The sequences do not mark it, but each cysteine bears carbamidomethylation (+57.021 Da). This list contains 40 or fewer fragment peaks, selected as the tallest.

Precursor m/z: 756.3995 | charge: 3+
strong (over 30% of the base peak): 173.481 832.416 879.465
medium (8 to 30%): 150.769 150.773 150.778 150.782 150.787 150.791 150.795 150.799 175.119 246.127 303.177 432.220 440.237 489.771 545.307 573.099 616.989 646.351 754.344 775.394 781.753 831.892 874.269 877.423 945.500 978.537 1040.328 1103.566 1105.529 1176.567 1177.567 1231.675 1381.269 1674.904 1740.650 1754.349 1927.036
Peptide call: TSHALAAGLGVIACIGETLEQR - 0.99
Modifications: only the fixed ones; Calculated monoisotopic mass: 2266.1740 Da; Precursor mass error: +1.2 ppm; Intensity explained: 45%; Bond coverage: 12 of 21; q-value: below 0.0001; Taxon: Chlamydomonas reinhardtii; Precursor neutral mass: 2266.177 Da
Fragment assignments:
- y7, 832.416
- b10, 879.465
- y10 iso1, 1177.567
- y8, 945.500
- b11, 978.537
- b11++, 489.771
- y10, 1176.567
- y9, 1105.529
- y2, 303.177
- y6, 775.394
- b10++, 440.237
- y5, 646.351
- y1, 175.119
- y3, 432.220
- y4, 545.307

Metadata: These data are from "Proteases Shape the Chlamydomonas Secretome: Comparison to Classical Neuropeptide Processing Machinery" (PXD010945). Derived from Chlamydomonas reinhardtii. Conditions of this sample: material: soluble secretome of mating gametes; extract: SDS-PAGE gel slice, tryptic digest. The proteins had been digested by trypsin. Run on Orbitrap Fusion, fragmented with HCD.